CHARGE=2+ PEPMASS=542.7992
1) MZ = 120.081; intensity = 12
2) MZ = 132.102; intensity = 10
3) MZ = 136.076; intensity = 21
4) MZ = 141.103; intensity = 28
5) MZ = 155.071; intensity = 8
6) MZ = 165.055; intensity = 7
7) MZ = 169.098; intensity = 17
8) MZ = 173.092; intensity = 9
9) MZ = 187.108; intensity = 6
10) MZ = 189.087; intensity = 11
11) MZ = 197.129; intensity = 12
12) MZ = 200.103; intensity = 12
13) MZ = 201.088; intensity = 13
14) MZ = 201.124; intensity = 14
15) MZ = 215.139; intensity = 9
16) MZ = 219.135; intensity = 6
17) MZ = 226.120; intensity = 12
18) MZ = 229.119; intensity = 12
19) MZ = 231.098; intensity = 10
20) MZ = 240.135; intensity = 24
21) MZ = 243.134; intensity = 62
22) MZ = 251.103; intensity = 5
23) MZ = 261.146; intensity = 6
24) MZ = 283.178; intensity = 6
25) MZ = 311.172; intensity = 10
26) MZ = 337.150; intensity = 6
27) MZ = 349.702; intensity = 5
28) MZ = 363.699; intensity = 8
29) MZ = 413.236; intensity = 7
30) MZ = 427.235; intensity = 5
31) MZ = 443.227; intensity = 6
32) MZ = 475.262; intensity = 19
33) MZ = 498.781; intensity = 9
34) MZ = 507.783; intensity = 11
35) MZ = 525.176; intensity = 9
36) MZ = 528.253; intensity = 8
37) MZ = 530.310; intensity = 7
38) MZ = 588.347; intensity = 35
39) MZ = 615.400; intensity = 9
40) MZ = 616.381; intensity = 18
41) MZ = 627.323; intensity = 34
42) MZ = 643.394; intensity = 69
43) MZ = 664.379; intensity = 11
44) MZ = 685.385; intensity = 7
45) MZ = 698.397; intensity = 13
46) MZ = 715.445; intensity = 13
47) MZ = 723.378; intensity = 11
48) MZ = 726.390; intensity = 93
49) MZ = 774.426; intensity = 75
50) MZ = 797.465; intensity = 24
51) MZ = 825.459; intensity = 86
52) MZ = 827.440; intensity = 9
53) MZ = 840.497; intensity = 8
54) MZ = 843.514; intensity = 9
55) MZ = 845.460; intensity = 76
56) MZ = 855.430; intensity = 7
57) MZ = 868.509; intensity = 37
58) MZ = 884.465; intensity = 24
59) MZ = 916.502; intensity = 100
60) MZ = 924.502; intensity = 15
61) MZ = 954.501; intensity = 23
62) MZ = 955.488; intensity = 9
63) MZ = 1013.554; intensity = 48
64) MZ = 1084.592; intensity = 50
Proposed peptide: APAAWLRSAAA
Est. probability: 0.99
Lower-ranked matches: -
Mods: none; Matched intensity: 37%; Bonds covered: 8 of 10; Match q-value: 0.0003; Protein match: Stromelysin-3 (MMP11, P24347)
Peaks accounted for:
1) MZ = 120.081; intensity = 12; annotation = unknown
2) MZ = 132.102; intensity = 10; annotation = unknown
3) MZ = 136.076; intensity = 21; annotation = unknown
4) MZ = 141.103; intensity = 28; annotation = a2
5) MZ = 155.071; intensity = 8; annotation = unknown
6) MZ = 165.055; intensity = 7; annotation = unknown
7) MZ = 169.098; intensity = 17; annotation = b2
8) MZ = 173.092; intensity = 9; annotation = unknown
9) MZ = 187.108; intensity = 6; annotation = unknown
10) MZ = 189.087; intensity = 11; annotation = unknown
11) MZ = 197.129; intensity = 12; annotation = unknown
12) MZ = 200.103; intensity = 12; annotation = unknown
13) MZ = 201.088; intensity = 13; annotation = unknown
14) MZ = 201.124; intensity = 14; annotation = unknown
15) MZ = 215.139; intensity = 9; annotation = unknown
16) MZ = 219.135; intensity = 6; annotation = unknown
17) MZ = 226.120; intensity = 12; annotation = unknown
18) MZ = 229.119; intensity = 12; annotation = unknown
19) MZ = 231.098; intensity = 10; annotation = unknown
20) MZ = 240.135; intensity = 24; annotation = b3
21) MZ = 243.134; intensity = 62; annotation = unknown
22) MZ = 251.103; intensity = 5; annotation = unknown
23) MZ = 261.146; intensity = 6; annotation = unknown
24) MZ = 283.178; intensity = 6; annotation = a4
25) MZ = 311.172; intensity = 10; annotation = b4
26) MZ = 337.150; intensity = 6; annotation = unknown
27) MZ = 349.702; intensity = 5; annotation = unknown
28) MZ = 363.699; intensity = 8; annotation = unknown
29) MZ = 413.236; intensity = 7; annotation = unknown
30) MZ = 427.235; intensity = 5; annotation = b8(2+)
31) MZ = 443.227; intensity = 6; annotation = unknown
32) MZ = 475.262; intensity = 19; annotation = y5
33) MZ = 498.781; intensity = 9; annotation = unknown
34) MZ = 507.783; intensity = 11; annotation = unknown
35) MZ = 525.176; intensity = 9; annotation = unknown
36) MZ = 528.253; intensity = 8; annotation = unknown
37) MZ = 530.310; intensity = 7; annotation = unknown
38) MZ = 588.347; intensity = 35; annotation = y6
39) MZ = 615.400; intensity = 9; annotation = unknown
40) MZ = 616.381; intensity = 18; annotation = unknown
41) MZ = 627.323; intensity = 34; annotation = unknown
42) MZ = 643.394; intensity = 69; annotation = unknown
43) MZ = 664.379; intensity = 11; annotation = unknown
44) MZ = 685.385; intensity = 7; annotation = unknown
45) MZ = 698.397; intensity = 13; annotation = unknown
46) MZ = 715.445; intensity = 13; annotation = unknown
47) MZ = 723.378; intensity = 11; annotation = unknown
48) MZ = 726.390; intensity = 93; annotation = unknown
49) MZ = 774.426; intensity = 75; annotation = y7
50) MZ = 797.465; intensity = 24; annotation = unknown
51) MZ = 825.459; intensity = 86; annotation = unknown
52) MZ = 827.440; intensity = 9; annotation = unknown
53) MZ = 840.497; intensity = 8; annotation = unknown
54) MZ = 843.514; intensity = 9; annotation = unknown
55) MZ = 845.460; intensity = 76; annotation = y8
56) MZ = 855.430; intensity = 7; annotation = unknown
57) MZ = 868.509; intensity = 37; annotation = unknown
58) MZ = 884.465; intensity = 24; annotation = unknown
59) MZ = 916.502; intensity = 100; annotation = y9
60) MZ = 924.502; intensity = 15; annotation = b9
61) MZ = 954.501; intensity = 23; annotation = unknown
62) MZ = 955.488; intensity = 9; annotation = unknown
63) MZ = 1013.554; intensity = 48; annotation = y10
64) MZ = 1084.592; intensity = 50; annotation = precursor

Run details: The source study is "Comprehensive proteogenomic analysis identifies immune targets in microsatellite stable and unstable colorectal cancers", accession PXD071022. Origin (species): Homo sapiens. Sample details: material: primary tumor tissue (large intestine); clinical group: mucinous adenocarcinoma; extract: HLA class I peptides (W6/32 immunoprecipitation). No protease digestion was performed before the peptides were measured. Tandem mass spectra were obtained on Orbitrap Ascend.